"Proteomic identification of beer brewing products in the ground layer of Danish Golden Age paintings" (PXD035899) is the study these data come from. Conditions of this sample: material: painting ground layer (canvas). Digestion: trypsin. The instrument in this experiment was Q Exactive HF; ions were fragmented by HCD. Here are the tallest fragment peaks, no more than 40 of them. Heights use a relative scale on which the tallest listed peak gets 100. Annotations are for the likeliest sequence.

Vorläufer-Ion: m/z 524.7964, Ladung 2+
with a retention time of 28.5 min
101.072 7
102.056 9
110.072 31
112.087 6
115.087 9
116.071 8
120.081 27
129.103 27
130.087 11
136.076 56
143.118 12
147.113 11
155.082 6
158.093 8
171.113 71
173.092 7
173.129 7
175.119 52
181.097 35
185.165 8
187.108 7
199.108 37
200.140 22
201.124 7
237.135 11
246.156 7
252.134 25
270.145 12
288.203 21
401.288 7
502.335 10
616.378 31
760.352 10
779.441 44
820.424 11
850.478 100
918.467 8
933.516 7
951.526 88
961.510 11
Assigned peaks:
ion	m/z
y1	175.119
y2	288.203
y3	401.288
y4	502.335
y5	616.378
y6	779.441
y7	850.478
y8	951.526
b2	199.108
b3	270.145
y1-NH3	158.093
y8-H2O	933.516
b2-H2O	181.097
b3-H2O	252.134
a2	171.113
internal TA-H2O	155.082
internal TA	173.092
Imm-R-NH3	112.087
Imm-Y	136.076
Peptide call: PTAYNTILR (firm, 99%)
Mods: none | Calculated mass: 1047.5713 Da | Mass error: +6.6 ppm | Intensity explained: 71% | Backbone bonds with an ion: 8 of 8 | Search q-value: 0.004 | Peptide ends: one end was not made by the enzyme | Stretches of unproven order: none